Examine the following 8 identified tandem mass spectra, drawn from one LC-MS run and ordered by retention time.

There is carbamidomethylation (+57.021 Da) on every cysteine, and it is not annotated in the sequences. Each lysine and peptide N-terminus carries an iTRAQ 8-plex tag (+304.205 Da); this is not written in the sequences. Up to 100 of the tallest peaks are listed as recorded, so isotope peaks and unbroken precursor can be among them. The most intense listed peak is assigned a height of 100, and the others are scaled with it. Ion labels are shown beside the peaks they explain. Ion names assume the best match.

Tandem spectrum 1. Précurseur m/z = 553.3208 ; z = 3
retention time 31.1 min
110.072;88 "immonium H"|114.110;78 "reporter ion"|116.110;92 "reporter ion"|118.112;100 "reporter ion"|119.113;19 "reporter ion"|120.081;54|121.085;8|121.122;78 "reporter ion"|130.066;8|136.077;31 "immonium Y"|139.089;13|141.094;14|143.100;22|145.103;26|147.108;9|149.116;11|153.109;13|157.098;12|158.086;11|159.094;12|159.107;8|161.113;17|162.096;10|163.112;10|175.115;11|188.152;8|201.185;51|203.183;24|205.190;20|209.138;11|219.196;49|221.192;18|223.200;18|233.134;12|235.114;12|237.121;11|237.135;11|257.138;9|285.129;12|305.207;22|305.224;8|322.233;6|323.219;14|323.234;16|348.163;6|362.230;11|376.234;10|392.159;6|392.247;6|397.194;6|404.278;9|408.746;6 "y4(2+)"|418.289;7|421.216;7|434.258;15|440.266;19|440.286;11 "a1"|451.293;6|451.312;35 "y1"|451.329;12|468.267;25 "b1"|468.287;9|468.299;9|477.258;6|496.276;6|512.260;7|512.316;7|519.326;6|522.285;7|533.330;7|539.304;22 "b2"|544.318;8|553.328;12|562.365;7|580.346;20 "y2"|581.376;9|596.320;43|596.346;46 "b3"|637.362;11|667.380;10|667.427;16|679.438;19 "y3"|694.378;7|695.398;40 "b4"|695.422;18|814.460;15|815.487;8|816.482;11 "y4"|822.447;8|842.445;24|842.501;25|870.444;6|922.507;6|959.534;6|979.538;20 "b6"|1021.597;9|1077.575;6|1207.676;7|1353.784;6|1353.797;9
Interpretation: YAGVFHVEK [99%]
Chemical formula: C64[13C]14H120N18[15N]2O19 | Monoisotopic mass: 1656.9449 Da | Matched intensity: 41% | Neutral mass: 1656.941 Da

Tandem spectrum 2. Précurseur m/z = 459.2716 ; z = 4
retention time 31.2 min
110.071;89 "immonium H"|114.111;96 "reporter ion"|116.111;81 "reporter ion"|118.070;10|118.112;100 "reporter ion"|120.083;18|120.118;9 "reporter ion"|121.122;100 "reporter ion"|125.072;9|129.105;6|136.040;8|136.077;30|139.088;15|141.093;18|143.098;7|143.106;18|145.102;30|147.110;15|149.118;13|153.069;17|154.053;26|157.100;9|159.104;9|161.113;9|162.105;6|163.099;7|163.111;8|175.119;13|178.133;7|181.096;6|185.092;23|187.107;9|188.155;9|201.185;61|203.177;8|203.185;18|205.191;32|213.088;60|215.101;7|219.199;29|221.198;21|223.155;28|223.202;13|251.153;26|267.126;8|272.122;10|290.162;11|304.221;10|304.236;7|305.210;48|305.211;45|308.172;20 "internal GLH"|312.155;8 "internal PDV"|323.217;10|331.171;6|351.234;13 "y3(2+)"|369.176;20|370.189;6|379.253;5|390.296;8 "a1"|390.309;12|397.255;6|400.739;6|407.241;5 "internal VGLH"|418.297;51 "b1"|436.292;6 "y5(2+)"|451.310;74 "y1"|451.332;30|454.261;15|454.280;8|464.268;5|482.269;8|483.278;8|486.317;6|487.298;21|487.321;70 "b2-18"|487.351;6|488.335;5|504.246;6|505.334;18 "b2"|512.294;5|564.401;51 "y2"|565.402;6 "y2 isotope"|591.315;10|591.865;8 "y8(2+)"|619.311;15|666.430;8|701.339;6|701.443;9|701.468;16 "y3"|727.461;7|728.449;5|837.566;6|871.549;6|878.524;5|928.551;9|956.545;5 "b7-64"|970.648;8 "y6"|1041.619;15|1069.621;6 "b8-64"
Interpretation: ISM(+15.99)PDVGLHLK [99%]
Chemical formula: C68[13C]14H140N20[15N]2O22S | Monoisotopic mass: 1833.0644 Da | Matched intensity: 44% | Neutral mass: 1833.057 Da

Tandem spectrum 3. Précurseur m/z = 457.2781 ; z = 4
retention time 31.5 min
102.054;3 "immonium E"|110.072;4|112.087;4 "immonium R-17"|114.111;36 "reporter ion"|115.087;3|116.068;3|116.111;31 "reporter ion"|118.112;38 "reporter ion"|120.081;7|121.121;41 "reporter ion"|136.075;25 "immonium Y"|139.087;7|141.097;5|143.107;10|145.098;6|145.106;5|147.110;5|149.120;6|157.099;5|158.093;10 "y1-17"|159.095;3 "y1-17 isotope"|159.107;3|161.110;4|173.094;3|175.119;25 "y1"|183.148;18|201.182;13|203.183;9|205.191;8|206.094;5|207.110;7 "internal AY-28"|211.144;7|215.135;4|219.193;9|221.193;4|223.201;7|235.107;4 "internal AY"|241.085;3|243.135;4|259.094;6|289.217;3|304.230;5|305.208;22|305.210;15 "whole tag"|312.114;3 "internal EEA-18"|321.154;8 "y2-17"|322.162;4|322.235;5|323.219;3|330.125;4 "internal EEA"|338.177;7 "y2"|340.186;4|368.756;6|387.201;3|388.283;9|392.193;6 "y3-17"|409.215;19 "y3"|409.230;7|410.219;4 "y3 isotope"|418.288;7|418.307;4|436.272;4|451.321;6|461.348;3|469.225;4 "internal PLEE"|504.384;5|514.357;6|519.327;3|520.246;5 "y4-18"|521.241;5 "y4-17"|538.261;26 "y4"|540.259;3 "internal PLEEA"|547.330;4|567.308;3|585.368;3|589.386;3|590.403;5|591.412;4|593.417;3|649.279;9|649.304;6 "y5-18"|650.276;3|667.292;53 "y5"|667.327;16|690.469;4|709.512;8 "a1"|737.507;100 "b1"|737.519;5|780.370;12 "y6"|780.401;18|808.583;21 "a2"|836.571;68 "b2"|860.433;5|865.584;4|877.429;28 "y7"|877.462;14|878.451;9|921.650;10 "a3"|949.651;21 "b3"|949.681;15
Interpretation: KVLPLEEAYR [99%]
Chemical formula: C70[13C]14H140N20[15N]2O22 | Monoisotopic mass: 1825.0923 Da | Matched intensity: 62% | Neutral mass: 1825.083 Da

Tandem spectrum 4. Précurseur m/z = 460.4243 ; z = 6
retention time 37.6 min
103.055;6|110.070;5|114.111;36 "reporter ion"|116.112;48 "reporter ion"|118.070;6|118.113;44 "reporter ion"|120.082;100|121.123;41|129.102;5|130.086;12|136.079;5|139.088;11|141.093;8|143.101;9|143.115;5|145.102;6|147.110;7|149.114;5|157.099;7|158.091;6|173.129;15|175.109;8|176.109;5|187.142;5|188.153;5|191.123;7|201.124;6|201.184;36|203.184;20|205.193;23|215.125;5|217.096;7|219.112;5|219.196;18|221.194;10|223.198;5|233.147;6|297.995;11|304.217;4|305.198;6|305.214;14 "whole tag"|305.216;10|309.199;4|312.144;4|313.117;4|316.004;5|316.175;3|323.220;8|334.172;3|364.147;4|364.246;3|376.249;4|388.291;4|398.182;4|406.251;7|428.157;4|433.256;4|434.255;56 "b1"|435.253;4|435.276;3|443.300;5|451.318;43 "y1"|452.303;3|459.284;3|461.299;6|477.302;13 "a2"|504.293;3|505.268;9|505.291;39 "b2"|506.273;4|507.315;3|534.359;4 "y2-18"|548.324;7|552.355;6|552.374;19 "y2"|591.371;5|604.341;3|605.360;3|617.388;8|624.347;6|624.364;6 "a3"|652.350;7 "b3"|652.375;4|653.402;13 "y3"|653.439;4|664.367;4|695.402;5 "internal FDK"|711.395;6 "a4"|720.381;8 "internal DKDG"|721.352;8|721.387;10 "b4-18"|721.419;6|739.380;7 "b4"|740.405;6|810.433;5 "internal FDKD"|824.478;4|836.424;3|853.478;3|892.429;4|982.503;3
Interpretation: EAFSLFDKDGDGTITTK [90%]
Chemical formula: C102[13C]21H197N28[15N]3O39 | Monoisotopic mass: 2756.5001 Da | Matched intensity: 37% | Neutral mass: 2756.502 Da

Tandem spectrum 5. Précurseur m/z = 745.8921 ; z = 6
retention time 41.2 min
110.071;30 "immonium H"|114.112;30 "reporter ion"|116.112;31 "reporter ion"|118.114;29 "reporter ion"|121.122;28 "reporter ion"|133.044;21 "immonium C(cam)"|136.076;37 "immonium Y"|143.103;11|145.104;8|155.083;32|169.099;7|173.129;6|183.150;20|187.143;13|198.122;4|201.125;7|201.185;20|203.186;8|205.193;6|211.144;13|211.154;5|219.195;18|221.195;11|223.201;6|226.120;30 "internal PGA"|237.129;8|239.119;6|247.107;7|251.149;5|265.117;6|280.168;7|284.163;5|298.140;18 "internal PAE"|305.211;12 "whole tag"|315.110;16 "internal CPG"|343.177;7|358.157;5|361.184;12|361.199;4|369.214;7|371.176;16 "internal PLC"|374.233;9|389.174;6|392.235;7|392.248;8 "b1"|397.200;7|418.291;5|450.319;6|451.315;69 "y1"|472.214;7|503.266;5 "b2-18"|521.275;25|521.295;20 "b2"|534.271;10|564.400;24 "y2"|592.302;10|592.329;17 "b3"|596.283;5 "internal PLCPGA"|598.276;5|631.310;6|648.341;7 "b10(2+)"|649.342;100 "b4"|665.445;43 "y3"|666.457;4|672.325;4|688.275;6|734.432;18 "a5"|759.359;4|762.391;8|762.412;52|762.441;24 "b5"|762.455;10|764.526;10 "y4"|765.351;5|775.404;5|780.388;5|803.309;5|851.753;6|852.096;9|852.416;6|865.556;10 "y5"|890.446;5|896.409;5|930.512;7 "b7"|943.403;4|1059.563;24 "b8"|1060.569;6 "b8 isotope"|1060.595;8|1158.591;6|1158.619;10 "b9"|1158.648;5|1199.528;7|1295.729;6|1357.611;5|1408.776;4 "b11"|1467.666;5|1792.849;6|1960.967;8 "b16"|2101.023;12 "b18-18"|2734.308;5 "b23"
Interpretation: SEAGLPAEVHIQDHGDGTHTITYIPLCPGAYTVTIK [90%]
Chemical formula: C185[13C]14H313N51[15N]2O61S | Monoisotopic mass: 4469.3151 Da | Matched intensity: 56% | Neutral mass: 4469.309 Da

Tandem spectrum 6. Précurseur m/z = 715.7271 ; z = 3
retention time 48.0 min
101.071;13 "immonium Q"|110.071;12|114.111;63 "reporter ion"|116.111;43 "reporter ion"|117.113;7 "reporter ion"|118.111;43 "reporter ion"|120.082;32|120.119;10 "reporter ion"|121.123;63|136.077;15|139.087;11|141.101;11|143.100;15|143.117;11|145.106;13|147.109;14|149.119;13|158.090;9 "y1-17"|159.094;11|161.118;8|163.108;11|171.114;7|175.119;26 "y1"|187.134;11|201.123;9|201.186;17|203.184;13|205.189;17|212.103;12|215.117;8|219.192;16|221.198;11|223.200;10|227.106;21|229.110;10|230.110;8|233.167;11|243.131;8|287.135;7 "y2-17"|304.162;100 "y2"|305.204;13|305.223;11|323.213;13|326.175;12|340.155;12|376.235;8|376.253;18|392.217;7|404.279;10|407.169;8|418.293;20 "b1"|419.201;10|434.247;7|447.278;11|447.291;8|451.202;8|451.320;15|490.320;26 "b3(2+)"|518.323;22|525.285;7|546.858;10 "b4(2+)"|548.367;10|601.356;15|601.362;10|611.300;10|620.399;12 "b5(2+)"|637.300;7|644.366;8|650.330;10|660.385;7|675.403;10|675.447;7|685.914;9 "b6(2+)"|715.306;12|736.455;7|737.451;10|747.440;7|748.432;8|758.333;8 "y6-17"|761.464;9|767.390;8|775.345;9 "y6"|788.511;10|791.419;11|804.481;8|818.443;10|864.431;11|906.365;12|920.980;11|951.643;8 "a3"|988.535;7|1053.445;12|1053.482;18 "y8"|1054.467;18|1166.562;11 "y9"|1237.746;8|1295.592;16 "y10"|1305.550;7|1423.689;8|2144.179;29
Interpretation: LKEIFMQVEDER [99%]
Chemical formula: C81[13C]14H157N23[15N]2O28S | Monoisotopic mass: 2144.1761 Da | Matched intensity: 33% | Neutral mass: 2144.159 Da

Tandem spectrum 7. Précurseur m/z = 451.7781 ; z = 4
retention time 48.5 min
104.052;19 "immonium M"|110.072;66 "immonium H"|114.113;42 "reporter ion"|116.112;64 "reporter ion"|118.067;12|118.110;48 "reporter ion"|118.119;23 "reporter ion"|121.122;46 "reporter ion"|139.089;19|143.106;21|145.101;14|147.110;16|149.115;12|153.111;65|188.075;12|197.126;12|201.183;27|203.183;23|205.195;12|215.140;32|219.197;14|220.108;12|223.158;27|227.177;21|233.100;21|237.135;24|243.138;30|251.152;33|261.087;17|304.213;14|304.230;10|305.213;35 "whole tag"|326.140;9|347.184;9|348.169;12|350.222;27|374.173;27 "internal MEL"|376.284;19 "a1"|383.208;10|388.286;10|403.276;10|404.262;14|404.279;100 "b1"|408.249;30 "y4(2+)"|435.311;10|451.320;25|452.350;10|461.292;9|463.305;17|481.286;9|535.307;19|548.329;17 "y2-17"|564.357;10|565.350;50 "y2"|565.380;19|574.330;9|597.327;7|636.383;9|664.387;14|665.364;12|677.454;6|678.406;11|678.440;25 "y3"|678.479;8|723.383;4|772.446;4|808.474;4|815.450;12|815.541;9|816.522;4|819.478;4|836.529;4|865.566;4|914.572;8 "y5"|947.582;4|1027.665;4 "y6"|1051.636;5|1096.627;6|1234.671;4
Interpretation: VMELLVHLNK [99%]
Chemical formula: C68[13C]14H142N20[15N]2O20S | Monoisotopic mass: 1803.0902 Da | Matched intensity: 41% | Neutral mass: 1803.083 Da

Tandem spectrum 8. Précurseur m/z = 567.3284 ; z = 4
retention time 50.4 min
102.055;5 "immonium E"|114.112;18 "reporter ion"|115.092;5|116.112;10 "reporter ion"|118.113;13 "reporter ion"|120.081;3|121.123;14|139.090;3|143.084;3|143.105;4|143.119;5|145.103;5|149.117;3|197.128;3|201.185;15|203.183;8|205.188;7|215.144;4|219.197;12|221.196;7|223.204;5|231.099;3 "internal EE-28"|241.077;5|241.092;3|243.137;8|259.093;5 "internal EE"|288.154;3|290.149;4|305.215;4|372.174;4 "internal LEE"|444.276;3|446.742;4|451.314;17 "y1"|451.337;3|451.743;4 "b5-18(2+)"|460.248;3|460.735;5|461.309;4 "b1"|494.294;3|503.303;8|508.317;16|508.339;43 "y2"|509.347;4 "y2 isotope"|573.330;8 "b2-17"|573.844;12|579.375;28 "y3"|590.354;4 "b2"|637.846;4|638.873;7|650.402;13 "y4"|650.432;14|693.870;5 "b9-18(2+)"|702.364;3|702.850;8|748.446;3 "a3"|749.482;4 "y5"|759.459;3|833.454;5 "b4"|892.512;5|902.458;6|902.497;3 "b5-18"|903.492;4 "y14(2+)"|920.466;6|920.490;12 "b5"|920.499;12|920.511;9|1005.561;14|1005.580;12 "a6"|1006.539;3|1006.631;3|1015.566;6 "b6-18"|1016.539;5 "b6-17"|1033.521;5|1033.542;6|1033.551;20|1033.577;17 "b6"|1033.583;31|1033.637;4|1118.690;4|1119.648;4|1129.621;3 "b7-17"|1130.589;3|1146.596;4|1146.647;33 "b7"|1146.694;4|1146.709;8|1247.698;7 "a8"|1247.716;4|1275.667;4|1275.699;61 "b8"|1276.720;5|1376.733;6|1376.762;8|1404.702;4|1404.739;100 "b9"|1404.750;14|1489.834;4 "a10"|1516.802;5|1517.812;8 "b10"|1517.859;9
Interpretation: REWGSLLEELVAAGK [99%]
Chemical formula: C88[13C]14H168N26[15N]2O29 | Monoisotopic mass: 2265.2942 Da | Matched intensity: 52% | Neutral mass: 2265.284 Da

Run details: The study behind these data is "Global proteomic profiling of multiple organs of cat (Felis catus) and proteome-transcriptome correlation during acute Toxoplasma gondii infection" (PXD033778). Species sampled: Felis catus. Sample conditions: time: 7 days post-infection. enzyme=trypsin. The instrument was TripleTOF 5600.